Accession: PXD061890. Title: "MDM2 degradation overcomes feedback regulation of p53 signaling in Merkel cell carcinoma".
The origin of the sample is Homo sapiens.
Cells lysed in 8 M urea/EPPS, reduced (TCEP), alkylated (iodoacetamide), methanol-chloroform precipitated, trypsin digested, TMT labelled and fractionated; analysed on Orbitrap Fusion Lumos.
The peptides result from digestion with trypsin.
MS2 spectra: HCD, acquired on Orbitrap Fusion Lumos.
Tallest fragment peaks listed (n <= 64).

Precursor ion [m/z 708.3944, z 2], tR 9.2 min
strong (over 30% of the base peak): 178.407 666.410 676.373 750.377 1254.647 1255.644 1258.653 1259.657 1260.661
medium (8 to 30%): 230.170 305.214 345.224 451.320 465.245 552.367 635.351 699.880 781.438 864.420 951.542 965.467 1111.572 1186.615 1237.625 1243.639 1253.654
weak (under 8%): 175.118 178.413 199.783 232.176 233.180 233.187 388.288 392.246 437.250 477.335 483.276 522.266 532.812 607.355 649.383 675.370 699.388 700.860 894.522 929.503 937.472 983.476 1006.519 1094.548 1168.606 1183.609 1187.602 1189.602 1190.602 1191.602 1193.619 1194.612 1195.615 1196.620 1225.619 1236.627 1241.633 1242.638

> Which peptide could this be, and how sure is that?
(tmtpro)-C(cam)GLDNTK(tmtpro) - 99%

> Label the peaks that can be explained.
* 305.214 = tag ion
* 437.250 = a1
* 451.320 = y1
* 465.245 = b1
* 522.266 = b2
* 552.367 = y2
* 607.355 = a3
* 635.351 = b3
* 649.383 = y3-NH3
* 666.410 = y3
* 699.388 = p-H2O^2
* 699.880 = p-NH3^2
* 750.377 = b4
* 781.438 = y4
* 864.420 = b5
* 894.522 = y5
* 937.472 = a6
* 951.542 = y6
* 965.467 = b6

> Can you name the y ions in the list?
y1, y2, y3, y4, y5 and y6.